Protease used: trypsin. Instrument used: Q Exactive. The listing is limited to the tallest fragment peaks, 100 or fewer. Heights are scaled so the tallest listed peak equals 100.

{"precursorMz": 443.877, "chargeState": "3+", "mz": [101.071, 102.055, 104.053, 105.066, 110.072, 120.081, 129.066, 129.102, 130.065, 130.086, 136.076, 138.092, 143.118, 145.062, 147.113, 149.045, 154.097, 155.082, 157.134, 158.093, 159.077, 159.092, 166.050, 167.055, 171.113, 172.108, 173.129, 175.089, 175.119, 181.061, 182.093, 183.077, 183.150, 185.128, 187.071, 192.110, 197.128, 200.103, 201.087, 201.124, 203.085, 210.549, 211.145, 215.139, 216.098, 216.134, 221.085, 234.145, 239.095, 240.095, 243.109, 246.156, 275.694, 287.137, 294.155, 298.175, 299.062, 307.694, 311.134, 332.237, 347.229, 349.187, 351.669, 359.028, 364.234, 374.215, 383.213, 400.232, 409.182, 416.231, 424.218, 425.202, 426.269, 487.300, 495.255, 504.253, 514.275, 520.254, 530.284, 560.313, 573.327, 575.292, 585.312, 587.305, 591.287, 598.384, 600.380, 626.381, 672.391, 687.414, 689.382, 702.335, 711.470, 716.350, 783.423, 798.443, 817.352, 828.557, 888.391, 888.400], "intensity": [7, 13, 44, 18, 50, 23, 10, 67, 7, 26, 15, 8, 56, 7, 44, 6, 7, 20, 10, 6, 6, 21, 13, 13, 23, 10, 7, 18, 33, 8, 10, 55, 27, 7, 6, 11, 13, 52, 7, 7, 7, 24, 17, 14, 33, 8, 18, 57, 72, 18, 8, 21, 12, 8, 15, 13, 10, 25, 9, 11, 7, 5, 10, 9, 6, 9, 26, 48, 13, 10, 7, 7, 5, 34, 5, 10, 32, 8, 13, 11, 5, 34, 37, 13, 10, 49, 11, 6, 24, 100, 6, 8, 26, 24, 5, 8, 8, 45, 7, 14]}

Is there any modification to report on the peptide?
Nope.

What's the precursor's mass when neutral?
That works out to 1328.609 Da: (m/z − 1.00728) × 3.

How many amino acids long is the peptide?
Length: 12 residues.

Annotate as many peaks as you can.
  175.12 y1
  246.16 y2
  383.21 y3
  192.11 y3++
  530.28 y4
  587.31 y5
  294.16 y5++
  702.34 y6
  351.67 y6++
  817.35 y7
  409.18 y7++
  888.40 y8
  200.10 b2
  158.09 y1-NH3
  182.09 b2-H2O
  183.08 b2-NH3
  311.13 b3-H2O
  424.22 b4-H2O
  425.20 b4-NH3
  495.26 b5-H2O
  101.07 a1
  172.11 a2
  102.06 Imm-E
  110.07 Imm-H
  120.08 Imm-F

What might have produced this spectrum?
QAEIADDGFHAR (confidence 99%)

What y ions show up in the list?
y1, y2, y3, y4, y5, y6, y7 and y8.

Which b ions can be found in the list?
b2.